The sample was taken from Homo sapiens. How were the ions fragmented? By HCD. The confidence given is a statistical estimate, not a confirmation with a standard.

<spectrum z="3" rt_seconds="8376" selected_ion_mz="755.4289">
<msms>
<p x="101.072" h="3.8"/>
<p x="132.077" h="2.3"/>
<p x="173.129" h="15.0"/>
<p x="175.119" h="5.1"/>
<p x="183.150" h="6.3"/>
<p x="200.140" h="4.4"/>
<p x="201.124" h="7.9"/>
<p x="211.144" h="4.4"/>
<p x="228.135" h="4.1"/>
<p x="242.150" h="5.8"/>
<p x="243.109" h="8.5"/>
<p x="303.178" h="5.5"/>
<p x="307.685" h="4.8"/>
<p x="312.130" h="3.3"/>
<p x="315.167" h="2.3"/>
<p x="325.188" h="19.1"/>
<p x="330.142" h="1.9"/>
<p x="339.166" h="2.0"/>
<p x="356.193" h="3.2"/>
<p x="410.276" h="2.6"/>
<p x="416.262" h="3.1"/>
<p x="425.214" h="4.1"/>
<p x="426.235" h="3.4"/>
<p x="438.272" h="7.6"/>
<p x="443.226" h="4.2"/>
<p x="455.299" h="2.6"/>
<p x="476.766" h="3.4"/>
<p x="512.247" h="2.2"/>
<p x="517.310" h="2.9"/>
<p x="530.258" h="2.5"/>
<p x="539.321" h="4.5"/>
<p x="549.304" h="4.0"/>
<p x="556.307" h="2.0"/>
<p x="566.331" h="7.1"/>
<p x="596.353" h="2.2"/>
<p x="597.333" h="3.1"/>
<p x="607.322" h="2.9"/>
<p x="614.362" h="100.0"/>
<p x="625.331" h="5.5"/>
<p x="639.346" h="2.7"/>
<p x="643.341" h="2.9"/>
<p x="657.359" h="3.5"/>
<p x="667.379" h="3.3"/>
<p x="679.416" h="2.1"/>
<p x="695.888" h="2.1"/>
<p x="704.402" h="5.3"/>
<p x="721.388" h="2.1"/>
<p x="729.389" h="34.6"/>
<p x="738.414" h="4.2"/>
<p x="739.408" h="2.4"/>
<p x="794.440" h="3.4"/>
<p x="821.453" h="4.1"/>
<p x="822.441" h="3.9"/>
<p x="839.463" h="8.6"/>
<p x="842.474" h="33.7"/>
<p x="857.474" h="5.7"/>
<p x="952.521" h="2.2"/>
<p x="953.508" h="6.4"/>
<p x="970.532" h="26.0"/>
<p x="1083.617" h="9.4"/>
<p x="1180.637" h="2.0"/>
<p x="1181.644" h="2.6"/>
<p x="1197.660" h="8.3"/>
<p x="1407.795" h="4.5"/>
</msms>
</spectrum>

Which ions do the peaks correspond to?
ion	m/z
y1+	175.119
y2+	303.178
y3+	416.262
y4+	517.310
y5+	614.362
y5++	307.685
y6+	729.389
y7+	842.474
y8+	970.532
y9+	1083.617
y10+	1197.660
y12+	1407.795
y12++	704.402
b2+	201.124
b3+	315.167
b4+	443.226
b5+	530.258
b6+	643.341
b8+	857.474
b11+	1181.644
y5-H2O+	596.353
y5-NH3+	597.333
y6-H2O++	356.193
y8-H2O+	952.521
y8-NH3+	953.508
y8-H2O++	476.766
y10-NH3+	1180.637
y12-NH3++	695.888
b4-H2O+	425.214
b5-H2O+	512.247
b6-H2O+	625.331
b7-H2O+	738.414
b8-H2O+	839.463
a2+	173.129
internal PL-CO	183.150
internal LN-CO	200.140
internal PL	211.144
internal LN	228.135
internal LQ	242.150
internal NQ	243.109
internal NQS-H2O	312.130
internal PLN	325.188
internal NQS	330.142
internal TPLN	426.235
internal PLNL	438.272
internal PLNLQ	566.331
internal PLNLQI	679.416
imm. Q	101.072

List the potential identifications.
TVNQSLLTPLNLQIDPTIQR
Chance of being right: 99%

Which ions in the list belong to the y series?
y1, y2, y3, y4, y5, y6, y7, y8, y9, y10 and y12.